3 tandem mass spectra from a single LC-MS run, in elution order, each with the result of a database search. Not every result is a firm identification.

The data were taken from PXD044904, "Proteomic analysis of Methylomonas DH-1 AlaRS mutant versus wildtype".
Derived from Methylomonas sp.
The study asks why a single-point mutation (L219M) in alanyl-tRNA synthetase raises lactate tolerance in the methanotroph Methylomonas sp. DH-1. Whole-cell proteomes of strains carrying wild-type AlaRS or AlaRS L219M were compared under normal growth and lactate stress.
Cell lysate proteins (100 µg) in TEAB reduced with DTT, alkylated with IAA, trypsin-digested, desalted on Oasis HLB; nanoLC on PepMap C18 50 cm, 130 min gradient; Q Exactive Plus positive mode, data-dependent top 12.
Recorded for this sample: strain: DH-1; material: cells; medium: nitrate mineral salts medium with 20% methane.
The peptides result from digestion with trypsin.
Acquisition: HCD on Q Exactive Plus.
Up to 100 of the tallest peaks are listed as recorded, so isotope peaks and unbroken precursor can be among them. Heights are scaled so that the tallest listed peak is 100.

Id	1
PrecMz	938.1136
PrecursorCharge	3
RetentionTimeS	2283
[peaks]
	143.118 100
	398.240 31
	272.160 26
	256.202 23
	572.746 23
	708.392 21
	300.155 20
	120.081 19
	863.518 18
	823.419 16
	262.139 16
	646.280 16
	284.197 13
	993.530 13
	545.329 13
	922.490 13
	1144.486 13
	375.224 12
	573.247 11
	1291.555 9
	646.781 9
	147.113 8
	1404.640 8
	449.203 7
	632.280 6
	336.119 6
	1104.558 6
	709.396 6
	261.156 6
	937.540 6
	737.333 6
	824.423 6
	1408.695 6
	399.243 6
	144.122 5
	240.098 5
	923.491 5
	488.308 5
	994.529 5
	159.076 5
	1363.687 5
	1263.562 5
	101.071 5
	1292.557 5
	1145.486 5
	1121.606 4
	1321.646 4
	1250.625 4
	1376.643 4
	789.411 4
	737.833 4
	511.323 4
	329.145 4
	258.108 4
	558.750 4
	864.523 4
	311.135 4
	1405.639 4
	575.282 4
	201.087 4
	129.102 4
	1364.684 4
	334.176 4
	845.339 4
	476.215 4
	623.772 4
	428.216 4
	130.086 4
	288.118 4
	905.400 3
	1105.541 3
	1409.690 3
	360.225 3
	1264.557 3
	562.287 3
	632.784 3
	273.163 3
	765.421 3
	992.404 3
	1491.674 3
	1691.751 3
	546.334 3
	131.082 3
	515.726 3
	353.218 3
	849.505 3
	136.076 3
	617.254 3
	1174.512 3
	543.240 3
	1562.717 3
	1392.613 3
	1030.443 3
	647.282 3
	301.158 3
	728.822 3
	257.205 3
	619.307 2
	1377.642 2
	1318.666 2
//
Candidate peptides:
1. [Carbamidomethyl]-IEQDTDRDNFLSAEQAVDYGLIDK: 0.65
2. IE[Carbamidomethyl]QDTDRDNFLSAEQAVDYGLIDK: 0.05
The fragments leave the site open.
Assignments, taking the likeliest candidate: y1 147.113; y2 262.139; y3 375.224; y4 488.308; y5 545.329; y6 708.392; y7 823.419; y8 922.490; y9 993.530; y11 1250.625; y13 1408.695; b2 300.155; b3 428.216; b4 543.240; b8 1030.443; b8++ 515.726; b9 1144.486; b9++ 572.746; b10 1291.555; b10++ 646.280; b11 1404.640; b12 1491.674; b13 1562.717; b14 1691.751; y1-H2O 129.102; y1-NH3 130.086; y10-NH3 1104.558; b7-H2O++ 449.203; b12-H2O++ 737.333; a1 143.118; a2 272.160; a10 1263.562; a11 1376.643; internal SA-CO 131.082; internal SA 159.076; internal AE 201.087; internal EQ-H2O 240.098; internal EQ 258.108; internal GLI 284.197; internal SAE 288.118; internal AEQ-H2O 311.135; internal AEQ 329.145; internal YGL 334.176; internal DYG 336.119; Imm-Q 101.071; Imm-F 120.081; Imm-Y 136.076; a1 isotope 144.122; a2 isotope 273.163; b2 isotope 301.158; y5 isotope 546.334; b9++ isotope 573.247; b10++ isotope 646.781; b10++ 2nd isotope 647.282; y6 isotope 709.396; b12-H2O++ isotope 737.833; y7 isotope 824.423; y8 isotope 923.491; y9 isotope 994.529; b9 isotope 1145.486; a10 isotope 1264.557; b10 isotope 1292.557; a11 isotope 1377.642; b11 isotope 1405.639; y13 isotope 1409.690

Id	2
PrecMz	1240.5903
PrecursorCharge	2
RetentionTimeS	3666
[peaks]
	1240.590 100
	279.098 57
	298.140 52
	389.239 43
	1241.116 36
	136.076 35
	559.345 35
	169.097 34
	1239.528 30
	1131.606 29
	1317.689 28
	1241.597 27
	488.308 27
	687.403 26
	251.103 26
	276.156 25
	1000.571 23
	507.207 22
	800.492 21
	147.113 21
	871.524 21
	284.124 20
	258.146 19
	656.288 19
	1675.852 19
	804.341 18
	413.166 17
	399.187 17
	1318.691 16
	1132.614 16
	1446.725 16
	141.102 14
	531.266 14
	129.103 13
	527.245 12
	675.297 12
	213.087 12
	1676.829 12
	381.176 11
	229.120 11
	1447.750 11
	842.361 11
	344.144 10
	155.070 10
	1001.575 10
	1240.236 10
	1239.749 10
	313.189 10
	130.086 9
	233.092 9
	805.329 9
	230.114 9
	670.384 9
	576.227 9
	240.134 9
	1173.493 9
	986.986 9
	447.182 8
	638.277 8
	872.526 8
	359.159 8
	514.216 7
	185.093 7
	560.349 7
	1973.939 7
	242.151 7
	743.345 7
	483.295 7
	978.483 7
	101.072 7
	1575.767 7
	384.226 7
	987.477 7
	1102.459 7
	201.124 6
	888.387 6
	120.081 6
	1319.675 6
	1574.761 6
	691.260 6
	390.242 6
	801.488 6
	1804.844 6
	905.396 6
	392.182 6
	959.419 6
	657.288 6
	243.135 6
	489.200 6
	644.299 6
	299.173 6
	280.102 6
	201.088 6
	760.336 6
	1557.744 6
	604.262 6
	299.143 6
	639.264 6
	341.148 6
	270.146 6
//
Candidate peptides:
1. YDIDPAETQEWMEALQAVIEK picked at isotope +1: 0.99
Assignments: y1 147.113; y2 276.156; y3 389.239; y4 488.308; y5 559.345; y6 687.403; y7 800.492; y8 871.524; y9 1000.571; y10 1131.606; y11 1317.689; y12 1446.725; y14 1675.852; y17++ 986.986; b2 279.098; b3 392.182; b4 507.207; b5 604.262; b6 675.297; b7 804.341; b8 905.396; y1-H2O 129.103; y1-NH3 130.086; y2-H2O 258.146; y6-NH3 670.384; y13-NH3 1557.744; b4-H2O 489.200; a2 251.103; internal PA-CO 141.102; internal PA 169.097; internal DP-CO 185.093; internal AE 201.088; internal DI-CO 201.124; internal DP 213.087; internal DI 229.120; internal TQ 230.114; internal LQ 242.151; internal IE 243.135; internal DPA 284.124; internal PAE 298.140; internal QAV 299.173; internal ALQ 313.189; internal ETQ-H2O 341.148; internal DID 344.144; internal ETQ 359.159; internal ALQA 384.226; internal PAET 399.187; internal DPAE 413.166; internal PAETQ 527.245; internal PAETQE 656.288; Imm-Q 101.072; Imm-Y 136.076; b2 isotope 280.102; internal PAE isotope 299.143; y3 isotope 390.242; y5 isotope 560.349; internal PAETQE isotope 657.288; y7 isotope 801.488; y8 isotope 872.526; y9 isotope 1001.575; y10 isotope 1132.614; y11 isotope 1318.691

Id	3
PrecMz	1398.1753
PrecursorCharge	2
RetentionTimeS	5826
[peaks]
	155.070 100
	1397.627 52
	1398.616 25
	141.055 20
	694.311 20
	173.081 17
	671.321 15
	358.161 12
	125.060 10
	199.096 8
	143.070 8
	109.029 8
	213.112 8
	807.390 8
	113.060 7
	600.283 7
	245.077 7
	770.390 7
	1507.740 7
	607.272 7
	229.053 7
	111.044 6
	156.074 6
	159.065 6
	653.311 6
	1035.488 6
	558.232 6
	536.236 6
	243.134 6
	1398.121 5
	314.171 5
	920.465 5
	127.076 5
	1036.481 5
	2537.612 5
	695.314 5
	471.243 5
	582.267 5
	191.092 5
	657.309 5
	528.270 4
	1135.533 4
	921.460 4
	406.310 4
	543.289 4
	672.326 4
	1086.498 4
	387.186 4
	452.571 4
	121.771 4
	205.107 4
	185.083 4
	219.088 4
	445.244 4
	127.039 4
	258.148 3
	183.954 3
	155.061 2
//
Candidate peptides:
1. EDILEAVAN[Deamidated]MTVMEIVDLISAMEEK picked at isotope +1: 0.80
2. EDILEAVANMTVMEIVDLISAMEEK picked at isotope +2: 0.05
A deamidated peptide is hard to tell from a heavier isotope of the unmodified one.
Assignments, taking the likeliest candidate: y4 536.236; y5 607.272; y6 694.311; y7 807.390; y8 920.465; y9 1035.488; y13 1507.740; b2 245.077; b3 358.161; b4 471.243; b5 600.283; b6 671.321; b7 770.390; y2-H2O 258.148; y3-H2O 387.186; b5-H2O 582.267; b6-H2O 653.311; internal LEA 314.171; b6 isotope 672.326; y6 isotope 695.314; y8 isotope 921.460